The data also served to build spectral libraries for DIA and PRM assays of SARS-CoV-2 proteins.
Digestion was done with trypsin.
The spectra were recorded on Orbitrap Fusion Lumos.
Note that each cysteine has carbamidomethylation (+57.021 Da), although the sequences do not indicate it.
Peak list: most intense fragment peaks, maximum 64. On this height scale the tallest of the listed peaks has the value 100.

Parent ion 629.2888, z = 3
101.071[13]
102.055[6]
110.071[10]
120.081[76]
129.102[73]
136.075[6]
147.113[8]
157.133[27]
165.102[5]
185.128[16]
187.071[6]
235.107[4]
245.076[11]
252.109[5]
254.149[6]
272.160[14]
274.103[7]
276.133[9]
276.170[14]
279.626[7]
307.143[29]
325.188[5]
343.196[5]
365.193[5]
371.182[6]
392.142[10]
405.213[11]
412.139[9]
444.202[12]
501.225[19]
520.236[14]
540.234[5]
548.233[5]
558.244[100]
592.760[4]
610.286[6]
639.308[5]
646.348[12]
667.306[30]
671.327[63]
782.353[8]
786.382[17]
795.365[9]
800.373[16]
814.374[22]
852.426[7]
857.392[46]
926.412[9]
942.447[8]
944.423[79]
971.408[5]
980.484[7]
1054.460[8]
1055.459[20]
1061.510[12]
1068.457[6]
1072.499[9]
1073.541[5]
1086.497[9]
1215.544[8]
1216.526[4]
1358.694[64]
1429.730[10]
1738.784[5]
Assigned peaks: y1 +K = 147.113 | y2 +C = 307.143 | y3 +H = 444.202 | y4 +G = 501.225 | y5 +G = 558.244 | y5++ = 279.626 | y6 +I = 671.327 | y7 +E = 800.373 | y8 +G = 857.392 | y9 +S = 944.423 | y11++ +FQ = 610.286 | y15 = 1738.784 | b2 +FK = 276.170 | b3 +E = 405.213 | b4 +D = 520.236 | b5 +F = 667.306 | b6 +F = 814.374 | b9 +QSG = 1086.497 | y1-H2O = 129.102 | y7-H2O = 782.353 | y9-H2O = 926.412 | y10-NH3 = 1055.459 | b4-NH3++ = 252.109 | a5 = 639.308 | a6 = 786.382 | internal GE = 187.071 | internal ED = 245.076 | internal SGE = 274.103 | internal FQ = 276.133 | internal IGGH = 365.193 | internal EDF = 392.142 | internal GGHC = 412.139 | Imm-Q = 101.071 | Imm-E = 102.055 | Imm-H = 110.071 | Imm-F = 120.081
Peptide call: FKEDFFQSGEIGGHCK, 99%
Modifications: only the fixed ones | Error: -1.0 ppm | Share of listed intensity explained: 74% | Cleavages seen: 15 of 15 | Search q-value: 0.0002 | Observed mass: 1884.845 Da | Order not fixed by the main ion series: none